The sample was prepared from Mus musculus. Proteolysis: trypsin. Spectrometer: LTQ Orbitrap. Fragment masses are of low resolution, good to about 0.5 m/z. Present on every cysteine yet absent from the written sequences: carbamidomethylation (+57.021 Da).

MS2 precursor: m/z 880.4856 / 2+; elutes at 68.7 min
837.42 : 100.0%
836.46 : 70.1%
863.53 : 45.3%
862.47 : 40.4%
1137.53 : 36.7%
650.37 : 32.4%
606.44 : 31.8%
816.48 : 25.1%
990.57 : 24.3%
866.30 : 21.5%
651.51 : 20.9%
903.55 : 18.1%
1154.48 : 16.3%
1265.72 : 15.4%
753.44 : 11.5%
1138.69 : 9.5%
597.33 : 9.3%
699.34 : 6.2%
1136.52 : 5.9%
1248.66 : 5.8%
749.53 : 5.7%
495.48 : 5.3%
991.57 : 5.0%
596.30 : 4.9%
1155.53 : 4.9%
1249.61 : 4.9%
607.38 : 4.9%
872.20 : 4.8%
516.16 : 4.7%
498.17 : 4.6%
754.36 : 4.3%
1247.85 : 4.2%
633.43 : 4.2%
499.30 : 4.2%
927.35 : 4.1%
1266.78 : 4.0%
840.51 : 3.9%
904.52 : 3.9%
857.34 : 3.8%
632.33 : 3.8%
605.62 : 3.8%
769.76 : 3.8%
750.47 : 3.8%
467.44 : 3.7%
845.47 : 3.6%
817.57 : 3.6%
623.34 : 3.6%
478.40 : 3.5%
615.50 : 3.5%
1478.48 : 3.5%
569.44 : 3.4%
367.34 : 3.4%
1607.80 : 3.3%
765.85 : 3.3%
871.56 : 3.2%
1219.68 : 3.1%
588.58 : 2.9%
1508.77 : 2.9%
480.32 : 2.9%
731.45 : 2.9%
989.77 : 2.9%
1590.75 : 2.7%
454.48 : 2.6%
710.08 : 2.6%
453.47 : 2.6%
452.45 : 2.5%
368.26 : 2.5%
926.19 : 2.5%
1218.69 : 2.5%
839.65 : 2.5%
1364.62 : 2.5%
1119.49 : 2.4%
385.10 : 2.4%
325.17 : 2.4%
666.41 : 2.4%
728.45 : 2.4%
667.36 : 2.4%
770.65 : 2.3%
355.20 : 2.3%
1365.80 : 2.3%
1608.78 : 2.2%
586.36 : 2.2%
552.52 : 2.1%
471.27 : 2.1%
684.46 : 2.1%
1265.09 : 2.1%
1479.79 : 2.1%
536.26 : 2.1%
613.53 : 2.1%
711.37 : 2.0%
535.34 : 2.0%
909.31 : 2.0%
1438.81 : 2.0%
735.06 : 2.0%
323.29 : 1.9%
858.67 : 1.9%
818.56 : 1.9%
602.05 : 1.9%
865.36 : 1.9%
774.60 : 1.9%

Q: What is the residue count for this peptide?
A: Residue count: 17.

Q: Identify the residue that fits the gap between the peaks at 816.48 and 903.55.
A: The gap equals 87.07 and corresponds to serine (S), which has a residue mass of 87.03.

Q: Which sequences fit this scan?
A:
1. APLNVQFSSPLPGEAVK(+6) (99%)

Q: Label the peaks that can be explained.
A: {"y3": 323.29, "b5-NH3": 478.40, "y6": 606.44, "y6 iso1": 607.38, "b6": 623.34, "b7-NH3": 753.44, "b7-NH3 iso1": 754.36, "y8": 816.48, "y8 iso1": 817.57, "b8-NH3": 840.51, "y9": 903.55, "y9 iso1": 904.52, "y10": 990.57, "y10 iso1": 991.57, "y11": 1137.53, "y11 iso1": 1138.69, "b11": 1154.48, "b11 iso1": 1155.53, "y12-NH3": 1248.66, "y12-NH3 iso1": 1249.61, "y12": 1265.72, "y12 iso1": 1266.78, "b15": 1508.77, "b16-NH3": 1590.75, "b16": 1607.80, "b16 iso1": 1608.78}

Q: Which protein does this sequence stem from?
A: Filamin-B (Flnb, Q80X90), residues 878 to 894.

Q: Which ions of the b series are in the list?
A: b6, b11, b15 and b16.

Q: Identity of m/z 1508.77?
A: The annotation at m/z 1508.77 is b15, which stands for the first 15 residues (APLNVQFSSPLPGEA), charge 1+.